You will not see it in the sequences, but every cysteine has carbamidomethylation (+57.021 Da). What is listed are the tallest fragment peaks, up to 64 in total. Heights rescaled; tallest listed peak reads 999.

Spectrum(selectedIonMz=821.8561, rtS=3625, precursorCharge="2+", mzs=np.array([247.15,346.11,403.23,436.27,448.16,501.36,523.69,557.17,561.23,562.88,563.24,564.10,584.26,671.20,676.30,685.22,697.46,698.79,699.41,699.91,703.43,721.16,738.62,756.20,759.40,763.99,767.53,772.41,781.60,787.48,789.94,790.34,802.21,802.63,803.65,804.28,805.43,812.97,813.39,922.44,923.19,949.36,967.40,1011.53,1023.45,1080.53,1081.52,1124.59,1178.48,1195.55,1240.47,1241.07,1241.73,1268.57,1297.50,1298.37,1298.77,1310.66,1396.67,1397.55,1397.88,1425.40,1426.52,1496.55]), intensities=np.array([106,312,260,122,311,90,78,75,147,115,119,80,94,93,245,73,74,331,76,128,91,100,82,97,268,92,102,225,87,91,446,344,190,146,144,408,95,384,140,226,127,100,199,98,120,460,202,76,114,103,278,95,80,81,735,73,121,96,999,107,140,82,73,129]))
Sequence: VM(+15.99)VGCGTVM(+15.99)DIDDAK (prob. 0.99)
PTMs: oxidation on M2 and oxidation on M9
Molecular formula: C65H111N17O26S3
Error: -4.4 ppm
Explained intensity: 57%
Bonds covered: 13 of 14
Source protein: 2-dehydro-3-deoxy-phosphogluconate aldolase (AB1Y20_006715, A0AB34IZ31)
Residues: 95-109
Matched peaks:
- 1396.67: y13+
- 1297.50: y12+
- 1080.53: y10+
- 812.97: p-H2O++
- 698.79: y13++
- 346.11: b3+
- 448.16: y4+
- 1240.47: y11+
- 403.23: b4+
- 676.30: y6+
- 922.44: y8+
- 772.41: y14++
- 1081.52: y10+ isotope
- 967.40: b9+
- 561.23: y5+
- 1496.55: b14+
- 1023.45: y9+
- 563.24: b5+
- 1397.55: y13+ isotope
- 247.15: b2+
- 1195.55: b11+
- 721.16: b7+
- 949.36: b9-H2O+
- 1310.66: b12+
- 1425.40: b13+
- 1426.52: b13+ isotope
- 1298.37: y12+ isotope

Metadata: Source species: Prymnesium parvum. The sample: strain: 12B1; material: lyophilized cell pellet; extract: tryptic peptides (urea/SDS lysate). Enzyme used for proteolysis: trypsin. Instrument used: Orbitrap Fusion. Fragmentation used: CID. Expect fragment mass errors of up to 0.5 m/z.